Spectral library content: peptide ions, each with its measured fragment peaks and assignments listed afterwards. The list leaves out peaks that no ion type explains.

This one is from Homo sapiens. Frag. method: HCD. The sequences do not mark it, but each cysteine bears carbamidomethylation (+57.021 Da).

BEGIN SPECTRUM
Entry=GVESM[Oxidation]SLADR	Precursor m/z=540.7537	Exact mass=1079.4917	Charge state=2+
129.103		100 (a2)
157.097		60 (b2)
175.120		20 (y1)
199.072		5 (internal ES-18)
217.082		4 (internal ES)
290.145		8 (y2)
354.671		10 (y6^2)
361.183		45 (y3)
373.175		6 (b4)
398.187		5 (y7^2)
474.269		20 (y4)
543.287		9 (y5-18)
561.300		52 (y5)
644.337		10 (y6-64)
708.338		26 (y6)
731.374		44 (y7-64)
795.367		72 (y7)
860.414		34 (y8-64)
906.408		16 (y8-18)
924.411		59 (y8)
END SPECTRUM
How sure: firm

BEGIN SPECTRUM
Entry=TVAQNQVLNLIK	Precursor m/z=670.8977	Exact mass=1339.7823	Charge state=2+
101.071		16 (imm. Q)
129.102		30 (y1-18)
130.086		13 (y1-17)
147.113		24 (y1)
173.128		100 (a2)
200.103		16 (internal AQ)
201.123		47 (b2)
228.134		8 (internal QV)
243.109		10 (internal QN)
260.196		11 (y2)
272.160		7 (b3)
341.220		7 (internal QVL)
342.177		6 (internal NQV)
373.281		5 (y3)
487.323		14 (y4)
600.407		20 (y5)
699.475		12 (y6)
941.577		24 (y8)
1052.612		7 (y9-17)
1123.640		5 (y10-17)
1140.673		20 (y10)
END SPECTRUM
How sure: firm

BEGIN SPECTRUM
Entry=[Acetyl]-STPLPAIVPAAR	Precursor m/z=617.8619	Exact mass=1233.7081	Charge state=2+
141.102		7 (internal PA-28)
169.097		15 (internal PA)
175.119		5 (y1)
183.149		22 (internal PL-28)
199.108		1 (internal TP)
211.144		8 (internal PL)
213.087		6 (b2-18)
282.181		12 (internal LPA)
300.158		2 (a3)
310.139		15 (b3-18)
312.193		2 (internal TPL)
328.150		11 (b3)
379.233		2 (internal PLPA)
381.250		5 (internal PAIV)
397.218		8 (y4-17)
397.748		18 (y8^2)
414.246		24 (y4)
441.236		1 (b4)
513.314		14 (y5)
626.398		17 (y6)
697.435		11 (y7)
777.458		2 (y8-17)
794.488		100 (y8)
907.572		6 (y9)
1004.626		10 (y10)
END SPECTRUM
How sure: firm

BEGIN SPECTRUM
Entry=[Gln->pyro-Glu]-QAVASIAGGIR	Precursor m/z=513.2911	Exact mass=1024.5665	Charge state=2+
131.082		2 (internal AS-28)
143.118		3 (internal AV-28)
155.082		2 (a2)
159.077		5 (internal AS)
171.113		3 (internal AV)
173.129		4 (internal SI-28)
175.120		11 (y1)
183.077		3 (b2)
201.124		2 (internal SI)
240.135		4 (internal VAS-18)
254.150		28 (a3)
258.145		3 (internal VAS)
271.177		4 (y2-17)
272.160		2 (internal ASI)
282.145		59 (b3)
288.204		2 (y2)
293.690		2 (y6^2)
299.172		2 (internal IAGG)
325.188		9 (a4)
328.199		3 (y3-17)
345.226		5 (y3)
353.183		25 (b4)
363.718		4 (y8-18^2)
385.222		4 (y4-17)
402.247		50 (y4)
412.218		2 (a5)
422.205		32 (b5-18)
440.215		12 (b5)
456.258		3 (y5-17)
473.284		100 (y5)
535.289		9 (b6-18)
586.369		46 (y6)
655.397		2 (y7-18)
673.401		80 (y7)
726.430		4 (y8-18)
744.438		34 (y8)
END SPECTRUM
How sure: firm

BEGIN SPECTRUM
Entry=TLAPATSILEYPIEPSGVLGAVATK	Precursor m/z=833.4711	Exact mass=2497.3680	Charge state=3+
136.077		36 (imm. Y)
183.151		29 (internal PI-28)
187.146		30 (a2)
211.146		23 (internal PI)
215.141		33 (b2)
248.163		7 (y2)
270.147		10 (internal PAT)
286.179		14 (b3)
319.200		10 (y3)
340.190		41 (internal PIE)
341.187		15 (internal APAT)
454.270		8 (b5)
500.300		40 (y11^2)
503.255		9 (internal LEYP)
546.330		29 (y6)
583.349		9 (internal PATSIL)
659.415		29 (y7)
669.891		18 (y14^2)
737.426		8 (b8-18)
751.424		8 (y15^2)
755.436		8 (b8)
815.507		14 (y9)
902.538		14 (y10)
979.554		7 (b10-18)
997.566		14 (b10)
999.591		100 (y11)
1128.636		22 (y12)
1160.631		9 (b11)
1241.722		7 (y13)
1338.774		24 (y14)
END SPECTRUM
How sure: firm